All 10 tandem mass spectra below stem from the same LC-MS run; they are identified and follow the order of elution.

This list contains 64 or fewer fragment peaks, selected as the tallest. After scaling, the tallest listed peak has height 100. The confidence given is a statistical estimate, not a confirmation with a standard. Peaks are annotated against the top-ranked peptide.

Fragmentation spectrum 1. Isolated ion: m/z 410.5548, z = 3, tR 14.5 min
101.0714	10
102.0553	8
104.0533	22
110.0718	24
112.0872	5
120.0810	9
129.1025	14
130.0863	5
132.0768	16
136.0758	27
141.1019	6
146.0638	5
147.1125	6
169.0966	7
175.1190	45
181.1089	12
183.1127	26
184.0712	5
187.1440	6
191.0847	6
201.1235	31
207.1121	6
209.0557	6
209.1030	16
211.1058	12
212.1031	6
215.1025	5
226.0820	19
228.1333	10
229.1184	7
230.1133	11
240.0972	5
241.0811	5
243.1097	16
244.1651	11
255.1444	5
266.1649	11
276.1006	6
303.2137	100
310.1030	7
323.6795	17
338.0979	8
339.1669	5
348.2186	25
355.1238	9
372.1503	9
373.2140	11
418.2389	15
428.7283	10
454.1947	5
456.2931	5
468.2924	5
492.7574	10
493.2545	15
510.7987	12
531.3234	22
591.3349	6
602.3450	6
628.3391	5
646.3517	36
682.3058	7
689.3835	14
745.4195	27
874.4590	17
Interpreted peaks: y1 = 175.1190 | y2 = 303.2137 | y3 = 418.2389 | y4 = 531.3234 | y4(2+) = 266.1649 | y5 = 646.3517 | y5(2+) = 323.6795 | y6 = 745.4195 | y6(2+) = 373.2140 | y7 = 874.4590 | b2 = 228.1333 | y5-H2O = 628.3391 | y7-H2O(2+) = 428.7283 | y8-H2O(2+) = 492.7574 | y8-NH3(2+) = 493.2545 | b2-NH3 = 211.1058 | b3-NH3 = 339.1669 | b6-NH3 = 682.3058 | int. EV-CO = 201.1235 | int. VD = 215.1025 | int. EV = 229.1184 | int. NQ = 243.1097 | int. NQE = 372.1503 | immonium Q = 101.0714 | immonium E = 102.0553 | immonium R-NH3 = 112.0872
Best match: LNQEVDLDKR
Assignment confidence: 99%
Elemental formula: C51H88N16O19; Error: +1.1 ppm; Intensity explained: 54%

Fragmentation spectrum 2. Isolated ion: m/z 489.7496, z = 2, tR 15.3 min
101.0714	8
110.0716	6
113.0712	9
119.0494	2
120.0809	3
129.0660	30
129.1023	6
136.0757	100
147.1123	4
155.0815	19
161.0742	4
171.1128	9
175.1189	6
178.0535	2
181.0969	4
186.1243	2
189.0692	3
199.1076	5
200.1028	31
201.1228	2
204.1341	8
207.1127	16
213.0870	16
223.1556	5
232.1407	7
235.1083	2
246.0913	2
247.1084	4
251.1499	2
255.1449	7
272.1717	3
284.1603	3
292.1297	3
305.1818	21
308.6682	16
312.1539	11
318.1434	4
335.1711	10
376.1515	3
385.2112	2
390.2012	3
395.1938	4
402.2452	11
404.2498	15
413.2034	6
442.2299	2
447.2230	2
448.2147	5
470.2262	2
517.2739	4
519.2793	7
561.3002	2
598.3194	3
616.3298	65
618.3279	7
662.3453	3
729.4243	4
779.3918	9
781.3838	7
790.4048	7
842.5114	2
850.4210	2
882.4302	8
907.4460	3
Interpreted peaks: y1 = 147.1123 | y2 = 204.1341 | y3 = 305.1818 | y4 = 404.2498 | y5 = 519.2793 | y6 = 616.3298 | y6(2+) = 308.6682 | y7 = 779.3918 | y7(2+) = 390.2012 | y9 = 907.4460 | b2 = 129.0660 | b3 = 200.1028 | y1-H2O = 129.1023 | y2-H2O = 186.1243 | y6-H2O = 598.3194 | a2 = 101.0714 | int. VT = 201.1228 | int. AY-CO = 207.1127 | int. PD = 213.0870 | int. AY = 235.1083 | int. GAY = 292.1297 | int. PDV = 312.1539 | int. YPD = 376.1515 | int. PDVT = 413.2034 | int. PDVTG = 470.2262 | immonium Y = 136.0757
Best match: AGAYPDVTGK
Assignment confidence: 99%
Elemental formula: C43H67N11O15; Error: +2.9 ppm; Intensity explained: 67%; Source protein: Uncharacterized protein (CHLRE_11g482001v5, A0A2K3D8S7)
Probable second peptide in the scan: GMGATLTDGR, 2+, precursor 489.73. Ions: y1 = 175.1189 | b2 = 189.0692 | y2 = 232.1407 | b3 = 246.0913 | y4 = 448.2147 | y5 = 561.3002 | y6 = 662.3453 | y8 = 790.4048

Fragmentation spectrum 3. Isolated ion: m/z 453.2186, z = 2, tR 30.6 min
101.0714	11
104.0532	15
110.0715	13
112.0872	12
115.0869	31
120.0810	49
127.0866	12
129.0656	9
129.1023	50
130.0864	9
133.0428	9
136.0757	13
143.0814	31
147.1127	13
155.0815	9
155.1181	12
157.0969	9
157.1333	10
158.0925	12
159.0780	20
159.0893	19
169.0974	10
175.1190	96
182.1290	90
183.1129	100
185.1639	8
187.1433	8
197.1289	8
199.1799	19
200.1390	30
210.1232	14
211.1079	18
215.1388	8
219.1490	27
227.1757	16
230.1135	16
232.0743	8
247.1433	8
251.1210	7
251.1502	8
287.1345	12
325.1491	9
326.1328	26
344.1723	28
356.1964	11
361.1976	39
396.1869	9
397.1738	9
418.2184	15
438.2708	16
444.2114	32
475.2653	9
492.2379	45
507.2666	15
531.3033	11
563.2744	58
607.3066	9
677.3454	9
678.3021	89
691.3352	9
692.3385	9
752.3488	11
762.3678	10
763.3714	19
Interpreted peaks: y1 = 175.1190 | y2 = 361.1976 | y3 = 492.2379 | y4 = 563.2744 | y5 = 678.3021 | y1-NH3 = 158.0925 | y2-NH3 = 344.1723 | b2-H2O = 210.1232 | b2-NH3 = 211.1079 | b3-H2O = 325.1491 | b3-NH3 = 326.1328 | b4-H2O = 396.1869 | b4-NH3 = 397.1738 | a1 = 101.0714 | a2 = 200.1390 | prec-H2O(2+) = 444.2114 | immonium M = 104.0532 | immonium R-NH3 = 112.0872 | immonium W = 159.0893
Best match: QVDAMWR
Assignment confidence: 99%
Elemental formula: C39H60N12O11S; Error: +0.1 ppm; Intensity explained: 42%; Source protein: AAA+ ATPase domain-containing protein (CHLRE_02g107050v5, A0A2K3E2P7)

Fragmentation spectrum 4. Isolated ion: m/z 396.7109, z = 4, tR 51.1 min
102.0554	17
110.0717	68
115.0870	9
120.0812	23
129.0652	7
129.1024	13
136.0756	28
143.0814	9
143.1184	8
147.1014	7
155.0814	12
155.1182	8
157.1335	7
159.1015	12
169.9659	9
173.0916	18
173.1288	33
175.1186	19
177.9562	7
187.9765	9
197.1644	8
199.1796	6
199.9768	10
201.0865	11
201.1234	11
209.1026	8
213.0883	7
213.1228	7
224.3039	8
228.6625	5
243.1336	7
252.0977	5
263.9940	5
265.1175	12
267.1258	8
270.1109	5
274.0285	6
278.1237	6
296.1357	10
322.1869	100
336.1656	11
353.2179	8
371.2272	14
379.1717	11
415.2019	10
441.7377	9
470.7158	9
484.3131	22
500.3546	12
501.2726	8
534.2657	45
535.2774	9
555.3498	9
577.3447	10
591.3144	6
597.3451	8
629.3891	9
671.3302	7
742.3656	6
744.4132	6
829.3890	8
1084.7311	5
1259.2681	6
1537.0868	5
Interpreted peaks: y1 = 175.1186 | y2 = 322.1869 | y4 = 534.2657 | y5 = 671.3302 | y5(2+) = 336.1656 | y6 = 742.3656 | y7 = 829.3890 | y7(2+) = 415.2019 | b3 = 371.2272 | b4 = 484.3131 | b5 = 555.3498 | y8-H2O(2+) = 470.7158 | b3-H2O = 353.2179 | int. AA-CO = 115.0870 | int. AA = 143.0814 | int. AE-CO = 173.0916 | int. AE = 201.0865 | int. AH = 209.1026 | int. PD = 213.0883 | int. LE = 243.1336 | int. SAH-H2O = 278.1237 | int. SAH = 296.1357 | immonium E = 102.0554 | immonium H = 110.0717 | immonium F = 120.0812
Best match: KLEIAAESAHPDFR
Assignment confidence: 99%
Elemental formula: C70H110N20O22; Error: +2.6 ppm; Intensity explained: 56%

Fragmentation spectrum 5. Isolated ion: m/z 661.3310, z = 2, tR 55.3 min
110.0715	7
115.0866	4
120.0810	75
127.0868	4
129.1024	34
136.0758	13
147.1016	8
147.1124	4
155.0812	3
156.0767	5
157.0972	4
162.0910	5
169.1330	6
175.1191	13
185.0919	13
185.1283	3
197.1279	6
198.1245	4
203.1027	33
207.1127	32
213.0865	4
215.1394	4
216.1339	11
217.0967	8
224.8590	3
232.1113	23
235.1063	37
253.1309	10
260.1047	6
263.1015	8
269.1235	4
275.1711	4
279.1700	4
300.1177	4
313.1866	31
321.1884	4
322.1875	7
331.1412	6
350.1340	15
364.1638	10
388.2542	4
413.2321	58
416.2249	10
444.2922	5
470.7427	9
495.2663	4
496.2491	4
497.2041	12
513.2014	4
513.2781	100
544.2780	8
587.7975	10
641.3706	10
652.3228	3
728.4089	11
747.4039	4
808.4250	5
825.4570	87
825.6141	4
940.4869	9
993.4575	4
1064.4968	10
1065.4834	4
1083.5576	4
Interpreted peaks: y1 = 175.1191 | y4 = 416.2249 | y5 = 513.2781 | y6 = 641.3706 | y6(2+) = 321.1884 | y7 = 728.4089 | y8 = 825.4570 | y8(2+) = 413.2321 | y9 = 940.4869 | y9(2+) = 470.7427 | y10(2+) = 544.2780 | y11(2+) = 587.7975 | b2 = 235.1063 | b4 = 497.2041 | y5-H2O = 495.2663 | y5-NH3 = 496.2491 | y8-NH3 = 808.4250 | b2-H2O = 217.0967 | b3-H2O = 364.1638 | a2 = 207.1127 | prec-H2O(2+) = 652.3228 | int. PG-CO = 127.0868 | int. PG = 155.0812 | int. PS-CO = 157.0972 | int. PS = 185.0919 | int. SK-H2O = 198.1245 | int. DP = 213.0865 | int. SK = 216.1339 | int. FD = 263.1015 | int. DPS = 300.1177 | int. PSK = 313.1866 | int. SFD = 350.1340 | immonium F = 120.0810
Best match: FSFDPSKPPGSR
Assignment confidence: 99%
Elemental formula: C60H88N16O18; Error: +0.9 ppm; Intensity explained: 72%

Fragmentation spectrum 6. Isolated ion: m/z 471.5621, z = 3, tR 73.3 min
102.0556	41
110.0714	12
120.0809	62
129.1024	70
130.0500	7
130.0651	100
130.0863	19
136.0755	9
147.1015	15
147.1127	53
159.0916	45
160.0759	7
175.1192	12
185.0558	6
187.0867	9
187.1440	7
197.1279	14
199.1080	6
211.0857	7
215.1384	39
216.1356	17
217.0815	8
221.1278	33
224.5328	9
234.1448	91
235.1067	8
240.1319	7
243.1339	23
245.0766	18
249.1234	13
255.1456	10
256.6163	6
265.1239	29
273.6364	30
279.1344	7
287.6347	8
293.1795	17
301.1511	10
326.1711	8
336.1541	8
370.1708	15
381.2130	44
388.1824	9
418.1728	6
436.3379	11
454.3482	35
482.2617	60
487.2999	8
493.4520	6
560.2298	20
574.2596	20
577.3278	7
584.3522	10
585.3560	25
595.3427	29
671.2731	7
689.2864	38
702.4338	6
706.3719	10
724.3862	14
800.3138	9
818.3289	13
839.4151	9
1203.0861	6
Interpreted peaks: y1 = 147.1127 | y2 = 234.1448 | y3 = 381.2130 | y4 = 482.2617 | y5 = 595.3427 | y6 = 724.3862 | y7 = 839.4151 | b3 = 301.1511 | b4 = 388.1824 | b5 = 574.2596 | b5(2+) = 287.6347 | b6 = 689.2864 | b7 = 818.3289 | y1-H2O = 129.1024 | y1-NH3 = 130.0863 | y2-H2O = 216.1356 | y6-H2O = 706.3719 | b4-H2O = 370.1708 | b6-H2O = 671.2731 | b7-H2O = 800.3138 | int. LT-CO = 187.1440 | int. LT-H2O = 197.1279 | int. LT = 215.1384 | int. DE-CO = 217.0815 | int. TF-CO = 221.1278 | int. FS = 235.1067 | int. EL = 243.1339 | int. DE = 245.0766 | int. TF = 249.1234 | int. TFS = 336.1541 | immonium E = 102.0556 | immonium F = 120.0809 | immonium W = 159.0916
Best match: KGDSWDELTFSK
Assignment confidence: 99%
Elemental formula: C63H93N15O22; Error: +1.8 ppm; Intensity explained: 66%; Source protein: Pherophorin domain-containing protein (CHLRE_09g396100v5, A0A2K3DD77)

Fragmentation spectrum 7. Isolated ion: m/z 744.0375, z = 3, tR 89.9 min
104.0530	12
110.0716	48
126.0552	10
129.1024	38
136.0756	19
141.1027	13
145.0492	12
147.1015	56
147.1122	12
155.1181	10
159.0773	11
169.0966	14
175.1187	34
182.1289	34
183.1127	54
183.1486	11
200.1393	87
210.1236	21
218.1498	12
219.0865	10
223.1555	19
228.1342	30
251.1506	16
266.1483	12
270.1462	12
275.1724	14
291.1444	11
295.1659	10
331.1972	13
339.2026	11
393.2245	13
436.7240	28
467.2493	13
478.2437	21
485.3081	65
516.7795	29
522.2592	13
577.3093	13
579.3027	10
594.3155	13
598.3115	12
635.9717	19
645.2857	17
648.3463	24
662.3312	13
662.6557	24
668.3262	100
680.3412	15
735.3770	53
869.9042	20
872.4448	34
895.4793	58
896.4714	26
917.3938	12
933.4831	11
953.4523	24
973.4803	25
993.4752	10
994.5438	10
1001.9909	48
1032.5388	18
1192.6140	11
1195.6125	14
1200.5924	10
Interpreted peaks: y1 = 175.1187 | y4 = 478.2437 | y5 = 577.3093 | y6 = 648.3463 | y7 = 735.3770 | y8 = 872.4448 | y8(2+) = 436.7240 | y9 = 973.4803 | y11 = 1200.5924 | y18(2+) = 953.4523 | y18(3+) = 635.9717 | y19(2+) = 1001.9909 | y19(3+) = 668.3262 | b2 = 228.1342 | b6 = 594.3155 | y19-NH3(2+) = 993.4752 | b2-H2O = 210.1236 | a2 = 200.1393 | int. PPA = 266.1483 | int. PPATYD = 645.2857 | immonium M = 104.0530 | immonium H = 110.0716 | immonium Y = 136.0756
Best match: QVPPATYDGTNITHSAVATMR
Assignment confidence: 99%
Elemental formula: C95H152N28O32S; Error: +2.6 ppm; Intensity explained: 47%; Source protein: Uncharacterized protein (CHLRE_08g372350v5, A8JEU9)

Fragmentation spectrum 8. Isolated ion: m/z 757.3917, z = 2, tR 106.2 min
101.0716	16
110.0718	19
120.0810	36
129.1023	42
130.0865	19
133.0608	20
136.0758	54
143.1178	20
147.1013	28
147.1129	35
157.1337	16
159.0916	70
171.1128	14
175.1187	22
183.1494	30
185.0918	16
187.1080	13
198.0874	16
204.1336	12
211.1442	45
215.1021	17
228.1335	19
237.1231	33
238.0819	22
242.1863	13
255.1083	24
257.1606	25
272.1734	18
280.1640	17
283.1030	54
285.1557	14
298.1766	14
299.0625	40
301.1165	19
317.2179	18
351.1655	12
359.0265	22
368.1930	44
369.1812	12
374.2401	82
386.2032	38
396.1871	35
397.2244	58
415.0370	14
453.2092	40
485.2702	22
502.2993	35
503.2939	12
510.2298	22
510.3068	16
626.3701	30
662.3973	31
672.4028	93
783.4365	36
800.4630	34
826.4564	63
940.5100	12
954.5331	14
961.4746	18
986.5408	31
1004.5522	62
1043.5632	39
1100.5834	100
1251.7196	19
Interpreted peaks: y1 = 147.1129 | y3 = 317.2179 | y4 = 374.2401 | y5 = 502.2993 | y7 = 672.4028 | y8 = 800.4630 | y9 = 986.5408 | y10 = 1043.5632 | y11 = 1100.5834 | b4 = 301.1165 | y1-H2O = 129.1023 | y1-NH3 = 130.0865 | y2-H2O = 242.1863 | y5-NH3 = 485.2702 | y8-NH3 = 783.4365 | b4-H2O = 283.1030 | b5-H2O = 396.1871 | b6-H2O = 453.2092 | b7-H2O = 510.2298 | int. GL-CO = 143.1178 | int. GL = 171.1128 | int. GGL = 228.1335 | int. GGGL = 285.1557 | immonium Q = 101.0716 | immonium W = 159.0916
Best match: EGGGLGGWQGLQGGLK
Assignment confidence: 99%
Elemental formula: C66H104N20O21; Error: +0.2 ppm; Intensity explained: 48%; Source protein: Intraflagellar transport protein 22 (FAP9, A8HME3)

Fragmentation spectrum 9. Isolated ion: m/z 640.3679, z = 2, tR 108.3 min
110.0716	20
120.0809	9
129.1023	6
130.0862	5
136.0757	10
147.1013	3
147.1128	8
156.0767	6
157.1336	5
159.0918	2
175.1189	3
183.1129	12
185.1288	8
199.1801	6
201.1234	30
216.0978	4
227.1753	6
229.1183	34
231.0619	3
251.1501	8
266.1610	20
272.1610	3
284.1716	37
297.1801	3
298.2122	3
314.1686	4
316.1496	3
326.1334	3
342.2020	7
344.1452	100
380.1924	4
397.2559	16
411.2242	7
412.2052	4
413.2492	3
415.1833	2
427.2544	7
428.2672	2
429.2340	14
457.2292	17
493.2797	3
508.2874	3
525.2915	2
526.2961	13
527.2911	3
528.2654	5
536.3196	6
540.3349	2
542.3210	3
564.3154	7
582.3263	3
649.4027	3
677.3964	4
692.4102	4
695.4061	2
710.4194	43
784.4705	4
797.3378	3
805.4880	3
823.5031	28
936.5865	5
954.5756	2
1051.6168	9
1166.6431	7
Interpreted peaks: y1 = 147.1128 | y2 = 284.1716 | y3 = 397.2559 | y4 = 526.2961 | y6 = 710.4194 | y7 = 823.5031 | y8 = 936.5865 | y9 = 1051.6168 | y10 = 1166.6431 | b2 = 229.1183 | b3 = 344.1452 | b4 = 457.2292 | y1-H2O = 129.1023 | y1-NH3 = 130.0862 | y2-H2O = 266.1610 | y4-H2O = 508.2874 | y6-H2O = 692.4102 | y7-H2O = 805.4880 | b3-H2O = 326.1334 | a2 = 201.1234 | a3 = 316.1496 | a4 = 429.2340 | int. LA-CO = 157.1336 | int. LA = 185.1288 | int. LL-CO = 199.1801 | int. LL = 227.1753 | int. DD = 231.0619 | int. LH = 251.1501 | int. LLA = 298.2122 | int. ALE = 314.1686 | int. DLL = 342.2020 | int. ELH = 380.1924 | int. LALE = 427.2544 | int. LELH = 493.2797 | immonium H = 110.0716
Best match: LDDLLALELHK
Assignment confidence: 99%
Elemental formula: C58H98N14O18; Error: +2.3 ppm; Intensity explained: 80%

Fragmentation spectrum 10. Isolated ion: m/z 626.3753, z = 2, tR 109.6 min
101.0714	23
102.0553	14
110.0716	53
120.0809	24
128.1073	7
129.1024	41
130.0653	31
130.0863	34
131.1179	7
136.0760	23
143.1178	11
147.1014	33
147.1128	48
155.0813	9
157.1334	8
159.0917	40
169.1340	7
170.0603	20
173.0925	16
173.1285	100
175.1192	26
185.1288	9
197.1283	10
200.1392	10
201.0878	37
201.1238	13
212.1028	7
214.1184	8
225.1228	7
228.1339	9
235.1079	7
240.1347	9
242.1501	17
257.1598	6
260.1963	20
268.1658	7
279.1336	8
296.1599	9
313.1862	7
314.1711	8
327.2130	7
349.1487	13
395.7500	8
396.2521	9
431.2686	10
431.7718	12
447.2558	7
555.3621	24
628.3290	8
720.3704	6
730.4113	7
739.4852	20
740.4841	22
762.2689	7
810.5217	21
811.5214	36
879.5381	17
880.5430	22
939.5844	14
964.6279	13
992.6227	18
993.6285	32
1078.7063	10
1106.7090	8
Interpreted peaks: y1 = 175.1192 | y5 = 555.3621 | y7 = 739.4852 | y8 = 810.5217 | b2 = 201.0878 | b3 = 314.1711 | b3-H2O = 296.1599 | a2 = 173.0925 | immonium Q = 101.0714 | immonium E = 102.0553
Best match: AELQALAPVLAR
Assignment confidence: 90%
Elemental formula: C56H98N16O16; Error: +1.1 ppm; Intensity explained: 17%; Source protein: AAA+ ATPase domain-containing protein (CHLRE_02g107350v5, A0A2K3E2Q0)

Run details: Source species: Chlamydomonas reinhardtii. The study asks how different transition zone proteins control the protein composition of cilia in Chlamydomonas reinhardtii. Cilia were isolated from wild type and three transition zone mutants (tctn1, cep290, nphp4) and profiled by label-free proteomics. Sample details: strain: 21gr (CC-1690, mt+); genotype: wild type; material: cilia. The enzyme used for digestion was trypsin. Instrument: Q Exactive HF (fragmentation by HCD).